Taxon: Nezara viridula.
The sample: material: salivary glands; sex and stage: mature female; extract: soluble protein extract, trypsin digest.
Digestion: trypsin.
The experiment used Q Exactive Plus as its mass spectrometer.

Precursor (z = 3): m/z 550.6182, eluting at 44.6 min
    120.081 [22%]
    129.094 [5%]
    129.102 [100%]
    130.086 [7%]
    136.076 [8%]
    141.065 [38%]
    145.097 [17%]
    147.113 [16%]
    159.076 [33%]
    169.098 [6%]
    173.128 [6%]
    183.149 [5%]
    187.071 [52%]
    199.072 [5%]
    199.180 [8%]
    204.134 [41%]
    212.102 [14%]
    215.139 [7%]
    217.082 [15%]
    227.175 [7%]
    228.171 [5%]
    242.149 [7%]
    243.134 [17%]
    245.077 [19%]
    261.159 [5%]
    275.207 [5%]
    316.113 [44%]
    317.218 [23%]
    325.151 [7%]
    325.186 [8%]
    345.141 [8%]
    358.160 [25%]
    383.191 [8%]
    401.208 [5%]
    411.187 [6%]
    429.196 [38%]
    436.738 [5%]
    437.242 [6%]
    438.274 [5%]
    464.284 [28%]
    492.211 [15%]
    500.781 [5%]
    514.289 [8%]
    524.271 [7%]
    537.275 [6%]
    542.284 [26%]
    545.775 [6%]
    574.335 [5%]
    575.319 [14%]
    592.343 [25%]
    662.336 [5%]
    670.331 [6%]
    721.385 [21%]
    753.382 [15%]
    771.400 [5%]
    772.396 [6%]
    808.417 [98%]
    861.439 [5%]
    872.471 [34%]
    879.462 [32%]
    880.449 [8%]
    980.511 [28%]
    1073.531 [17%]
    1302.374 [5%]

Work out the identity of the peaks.
y1 +K	147.113
y2 +G	204.134
y3 +L	317.218
y4 +F	464.284
y5 +Q	592.343
y6 +E	721.385
y7 +S	808.417
y8 +A	879.462
y9 +T	980.511
b2 +AD	187.071
b3 +E	316.113
b4 +L	429.196
b5 +L	542.284
y1-H2O	129.102
y1-NH3	130.086
y5-NH3	575.319
y8-H2O	861.439
y10-H2O++	545.775
b4-H2O	411.187
b5-H2O	524.271
b7-H2O	753.382
a2	159.076
a5	514.289
SE-H2O internal	199.072
LL-CO internal	199.180
EL-CO internal	215.139
SE internal	217.082
LL internal	227.175
LQ internal	242.149
EL internal	243.134
DE internal	245.077
FL internal	261.159
SEQ internal	345.141
DEL internal	358.160
SEQF internal	492.211
immonium F	120.081

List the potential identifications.
ADELLQTASEQFLGK (prob. 99%)

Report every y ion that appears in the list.
y1, y2, y3, y4, y5, y6, y7, y8 and y9.

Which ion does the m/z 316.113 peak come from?
Assignment for m/z 316.113: b3, i.e. the first 3 residues (ADE), charge 1+.

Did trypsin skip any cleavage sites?
No.

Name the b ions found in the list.
b2, b3, b4 and b5.